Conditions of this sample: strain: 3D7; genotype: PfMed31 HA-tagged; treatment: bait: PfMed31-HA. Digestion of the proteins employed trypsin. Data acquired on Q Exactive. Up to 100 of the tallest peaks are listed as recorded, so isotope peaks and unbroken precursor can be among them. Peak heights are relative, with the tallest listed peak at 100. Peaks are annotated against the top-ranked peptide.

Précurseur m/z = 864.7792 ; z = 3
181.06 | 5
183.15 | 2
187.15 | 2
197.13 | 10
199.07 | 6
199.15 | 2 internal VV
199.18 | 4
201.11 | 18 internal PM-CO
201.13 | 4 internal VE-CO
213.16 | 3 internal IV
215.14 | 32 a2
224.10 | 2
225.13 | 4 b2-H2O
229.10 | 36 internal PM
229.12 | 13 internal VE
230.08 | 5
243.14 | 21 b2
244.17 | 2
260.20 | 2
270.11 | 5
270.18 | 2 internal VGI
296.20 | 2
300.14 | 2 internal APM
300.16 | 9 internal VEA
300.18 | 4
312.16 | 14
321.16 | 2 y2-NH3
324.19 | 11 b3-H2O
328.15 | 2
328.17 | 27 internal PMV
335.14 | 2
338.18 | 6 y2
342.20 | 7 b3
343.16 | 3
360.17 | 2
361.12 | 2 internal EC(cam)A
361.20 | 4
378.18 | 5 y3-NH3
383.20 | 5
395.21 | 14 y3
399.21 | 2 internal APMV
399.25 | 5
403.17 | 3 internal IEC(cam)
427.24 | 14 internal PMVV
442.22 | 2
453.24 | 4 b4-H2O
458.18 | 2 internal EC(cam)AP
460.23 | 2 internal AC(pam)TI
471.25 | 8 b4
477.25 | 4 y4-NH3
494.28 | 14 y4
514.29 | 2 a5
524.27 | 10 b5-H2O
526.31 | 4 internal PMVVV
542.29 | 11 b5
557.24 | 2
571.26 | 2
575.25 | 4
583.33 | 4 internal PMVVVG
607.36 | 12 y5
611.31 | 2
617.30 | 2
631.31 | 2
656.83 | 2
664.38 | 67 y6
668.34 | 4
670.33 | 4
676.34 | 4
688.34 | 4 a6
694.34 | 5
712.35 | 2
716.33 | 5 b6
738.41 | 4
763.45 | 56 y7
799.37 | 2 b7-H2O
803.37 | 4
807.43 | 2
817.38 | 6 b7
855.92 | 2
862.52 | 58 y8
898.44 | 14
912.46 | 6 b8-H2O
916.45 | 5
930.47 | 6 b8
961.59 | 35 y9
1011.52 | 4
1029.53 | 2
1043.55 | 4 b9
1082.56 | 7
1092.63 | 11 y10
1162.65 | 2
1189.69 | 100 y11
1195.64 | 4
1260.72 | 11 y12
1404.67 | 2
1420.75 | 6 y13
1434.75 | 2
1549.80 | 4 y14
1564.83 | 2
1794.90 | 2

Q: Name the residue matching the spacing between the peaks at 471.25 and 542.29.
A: Difference 71.04, in line with alanine (A) (residue mass 71.04).

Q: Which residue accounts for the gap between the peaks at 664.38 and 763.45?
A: Delta = 99.07; match: valine (V) (residue mass 99.07).

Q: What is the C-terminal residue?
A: Arginine (R)

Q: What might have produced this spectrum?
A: EIVEAC(pam)TIIEC(cam)APMVVVGIVGYR 90%